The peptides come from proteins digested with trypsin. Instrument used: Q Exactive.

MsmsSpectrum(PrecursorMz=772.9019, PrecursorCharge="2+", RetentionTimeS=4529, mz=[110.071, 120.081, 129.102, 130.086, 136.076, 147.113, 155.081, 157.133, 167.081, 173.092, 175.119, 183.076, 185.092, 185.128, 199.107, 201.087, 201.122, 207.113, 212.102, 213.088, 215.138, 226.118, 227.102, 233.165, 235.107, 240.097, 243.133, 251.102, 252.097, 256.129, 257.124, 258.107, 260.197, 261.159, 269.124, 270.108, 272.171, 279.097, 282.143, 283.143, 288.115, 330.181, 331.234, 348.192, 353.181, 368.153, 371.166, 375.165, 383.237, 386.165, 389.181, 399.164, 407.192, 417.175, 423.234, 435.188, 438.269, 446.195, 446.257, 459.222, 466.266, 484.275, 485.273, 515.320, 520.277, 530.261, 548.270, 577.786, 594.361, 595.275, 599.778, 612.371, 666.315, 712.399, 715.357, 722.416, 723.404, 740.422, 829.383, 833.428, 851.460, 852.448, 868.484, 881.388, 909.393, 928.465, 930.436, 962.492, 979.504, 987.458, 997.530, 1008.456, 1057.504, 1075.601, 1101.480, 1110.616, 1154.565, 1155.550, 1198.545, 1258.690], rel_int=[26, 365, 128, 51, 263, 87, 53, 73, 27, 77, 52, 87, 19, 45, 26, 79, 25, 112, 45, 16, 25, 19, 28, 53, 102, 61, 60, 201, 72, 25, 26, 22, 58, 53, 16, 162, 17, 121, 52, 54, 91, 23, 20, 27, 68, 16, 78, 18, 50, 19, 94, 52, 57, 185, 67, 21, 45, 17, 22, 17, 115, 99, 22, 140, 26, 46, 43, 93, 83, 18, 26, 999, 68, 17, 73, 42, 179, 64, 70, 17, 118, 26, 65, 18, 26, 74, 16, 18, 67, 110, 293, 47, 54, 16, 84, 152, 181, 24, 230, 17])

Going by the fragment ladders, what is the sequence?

Given a precursor m/z of 772.9019 and a charge of 2+, the neutral mass equals 1543.789 Da.

From a start of water plus a proton (19.018), the y ions read from the C-terminal end:
y1 147.113: +128.095 = K
y2 260.197: +113.084 = L/I
y3 331.234: +71.037 = A
y5 515.320: +184.086 = possibly P + S (order not shown)
y6 612.371: +97.051 = P
y7 740.422: +128.051 = Q
y8 868.484: +128.062 = Q
y9 997.530: +129.046 = E
y10 1110.616: +113.086 = L/I
Subtract the last y ion from the whole peptide (MH+): 434.18 = unidentified residues

b fragments, read from the N-terminus, starting with one proton (1.007):
b2 201.087: +200.080 = possibly A + E (order not shown)
b3 288.115: +87.028 = S
b4 435.188: +147.073 = F
b5 548.270: +113.082 = L/I

Sequence with mass gaps: <200.080>SFLEQQP<184.086>ALK. Leu and Ile weigh the same, so both are written L.

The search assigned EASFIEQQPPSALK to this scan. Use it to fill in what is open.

EA weighs 200.080, for the gap of 200.080.
PS weighs 184.085, for the gap of 184.086.
The whole peptide comes to 1543.788 Da, against 1543.789 measured.

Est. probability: 99%
Peak identities: 147.113 = y1, 260.197 = y2, 331.234 = y3, 515.320 = y5, 612.371 = y6, 740.422 = y7, 868.484 = y8, 997.530 = y9, 1110.616 = y10, 201.087 = b2, 288.115 = b3, 435.188 = b4, 548.270 = b5, 129.102 = y1-H2O, 130.086 = y1-NH3, 594.361 = y6-H2O, 722.416 = y7-H2O, 723.404 = y7-NH3, 851.460 = y8-NH3, 183.076 = b2-H2O, 270.108 = b3-H2O, 417.175 = b4-H2O, 530.261 = b5-H2O, 173.092 = a2, 407.192 = a4, 520.277 = a5, 157.133 = int. AL-CO, 167.081 = int. PS-H2O, 185.092 = int. PS, 185.128 = int. AL, 207.113 = int. SF-CO, 215.138 = int. IE-CO, 226.118 = int. QP, 233.165 = int. FI-CO, 235.107 = int. SF, 240.097 = int. EQ-H2O, 243.133 = int. IE, 256.129 = int. PSA, 257.124 = int. QQ, 258.107 = int. EQ, 261.159 = int. FI, 282.143 = int. PPS, 330.181 = int. SFI-H2O, 348.192 = int. SFI, 353.181 = int. PPSA, 368.153 = int. EQQ-H2O, 386.165 = int. EQQ, 466.266 = int. PPSAL, 120.081 = immonium F